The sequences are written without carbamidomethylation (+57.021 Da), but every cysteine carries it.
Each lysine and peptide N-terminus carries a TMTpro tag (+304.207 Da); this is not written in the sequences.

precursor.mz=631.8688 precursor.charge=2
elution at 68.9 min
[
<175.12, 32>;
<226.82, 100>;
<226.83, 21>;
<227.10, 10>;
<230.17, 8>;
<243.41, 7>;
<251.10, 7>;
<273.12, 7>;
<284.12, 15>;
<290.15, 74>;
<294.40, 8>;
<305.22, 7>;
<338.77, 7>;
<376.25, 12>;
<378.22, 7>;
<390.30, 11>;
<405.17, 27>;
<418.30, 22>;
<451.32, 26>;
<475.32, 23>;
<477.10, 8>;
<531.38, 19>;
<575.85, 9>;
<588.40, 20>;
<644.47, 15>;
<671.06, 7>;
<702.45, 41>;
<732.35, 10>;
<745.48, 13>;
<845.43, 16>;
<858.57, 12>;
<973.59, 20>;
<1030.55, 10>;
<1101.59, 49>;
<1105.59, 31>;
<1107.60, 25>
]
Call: ILLVDDDR (confidence 99%)
Molecular formula: C49[13C]7H96N12[15N]2O18
Error: +2.2 ppm
Intensity explained: 37%
Backbone bonds with an ion: 6 of 7
Measured neutral mass: 1261.723 Da
Fragment annotation:
175.12 → y1
273.12 → y2-NH3
290.15 → y2
305.22 → tag ion
390.30 → a1
405.17 → y3
418.30 → b1
531.38 → b2
644.47 → b3
732.35 → y6
845.43 → y7
858.57 → b5
973.59 → b6

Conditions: Cleavage enzyme: trypsin. Run on Orbitrap Fusion Lumos.